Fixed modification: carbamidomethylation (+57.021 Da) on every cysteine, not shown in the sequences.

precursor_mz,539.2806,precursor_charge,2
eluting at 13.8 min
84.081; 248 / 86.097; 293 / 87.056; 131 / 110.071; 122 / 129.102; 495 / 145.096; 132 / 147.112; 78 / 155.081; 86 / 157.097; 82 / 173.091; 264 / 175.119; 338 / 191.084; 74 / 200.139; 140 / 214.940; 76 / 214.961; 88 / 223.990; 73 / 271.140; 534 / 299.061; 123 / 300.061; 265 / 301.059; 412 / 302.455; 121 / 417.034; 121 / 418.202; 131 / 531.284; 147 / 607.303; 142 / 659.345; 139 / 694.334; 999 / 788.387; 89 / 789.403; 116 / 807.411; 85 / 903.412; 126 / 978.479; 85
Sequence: VGNLSSSTNAK (confidence 0.99)
Formula: C43H76N14O18 | Monoisotopic mass: 1076.5462 Da | Share of listed intensity explained: 54% | Bonds covered: 6 of 10 | Protein match: B3/B4 tRNA-binding domain-containing protein (100122893, A0A7M7G709) | Location: 244-254 | Measured neutral mass: 1076.547 Da | Order not shown by the fragments: S6-A10
Fragment matches: 694.334 y7, 271.140 b3, 129.102 a2, 86.097 imm. L/I, 84.081 imm. K-NH3, 607.303 y6, 200.139 y2-H2O, 87.056 imm. N, 789.403 y8-H2O, 807.411 y8, 978.479 y10, 157.097 b2, 147.112 y1
Probable co-eluting peptide: ATDEQINER, charge 2, m/z 538.25; its peaks: 173.091 b2, 175.119 y1, 418.202 y3, 531.284 y4, 659.345 y5, 788.387 y6, 903.412 y7

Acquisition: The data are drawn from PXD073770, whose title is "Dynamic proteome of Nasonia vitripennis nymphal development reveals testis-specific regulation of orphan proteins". Sample from Nasonia vitripennis. Protein cleavage by trypsin. The instrument used was Q Exactive HF.